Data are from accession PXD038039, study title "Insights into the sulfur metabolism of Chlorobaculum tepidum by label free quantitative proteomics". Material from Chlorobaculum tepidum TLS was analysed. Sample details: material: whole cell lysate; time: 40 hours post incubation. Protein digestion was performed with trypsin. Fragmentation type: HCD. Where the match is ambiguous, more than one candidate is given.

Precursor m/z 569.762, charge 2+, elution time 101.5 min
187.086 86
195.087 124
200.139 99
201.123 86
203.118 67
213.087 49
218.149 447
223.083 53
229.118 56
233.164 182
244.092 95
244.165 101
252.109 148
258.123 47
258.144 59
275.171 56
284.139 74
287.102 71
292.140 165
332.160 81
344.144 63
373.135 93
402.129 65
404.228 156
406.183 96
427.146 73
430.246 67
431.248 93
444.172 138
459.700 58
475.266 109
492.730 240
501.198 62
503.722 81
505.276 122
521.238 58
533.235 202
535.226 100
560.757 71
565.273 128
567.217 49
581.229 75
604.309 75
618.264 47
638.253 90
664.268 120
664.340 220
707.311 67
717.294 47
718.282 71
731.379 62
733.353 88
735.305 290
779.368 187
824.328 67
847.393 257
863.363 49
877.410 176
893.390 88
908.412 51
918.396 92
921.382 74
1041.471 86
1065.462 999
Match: PGHNEEAWAK
Estimated probability: 90%
Modifications: none | Matched intensity: 41% | Backbone bonds with an ion: 8 of 9 | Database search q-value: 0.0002 | Source protein: Peptidoglycan-associated lipoprotein (pal, Q8KEP8) | Species: Chlorobaculum tepidum | Precursor neutral mass: 1137.509 Da | Cleavage: one end was not made by the enzyme | Stretches of unproven order: A9-K10
Fragment ions:
187.086 86 ?
195.087 124 ?
200.139 99 y2-H2O
201.123 86 y2-NH3
203.118 67 ?
213.087 49 ?
218.149 447 y2
223.083 53 ?
229.118 56 ?
233.164 182 ?
244.092 95 ?
244.165 101 ?
252.109 148 ?
258.123 47 ?
258.144 59 ?
275.171 56 ?
284.139 74 ?
287.102 71 ?
292.140 165 b3
332.160 81 ?
344.144 63 ?
373.135 93 NEE internal
402.129 65 ?
404.228 156 y3
406.183 96 b4
427.146 73 ?
430.246 67 ?
431.248 93 ?
444.172 138 NEEA internal
459.700 58 ?
475.266 109 y4
492.730 240 y8^2
501.198 62 ?
503.722 81 ?
505.276 122 ?
521.238 58 y9^2
533.235 202 ?
535.226 100 b5
560.757 71 precursor-H2O^2
565.273 128 ?
567.217 49 ?
581.229 75 ?
604.309 75 y5
618.264 47 ?
638.253 90 ?
664.268 120 b6
664.340 220 ?
707.311 67 a7
717.294 47 b7-H2O
718.282 71 b7-NH3
731.379 62 ?
733.353 88 y6
735.305 290 b7
779.368 187 ?
824.328 67 ?
847.393 257 y7
863.363 49 ?
877.410 176 ?
893.390 88 a8
908.412 51 ?
918.396 92 ?
921.382 74 b8
1041.471 86 y9
1065.462 999 ?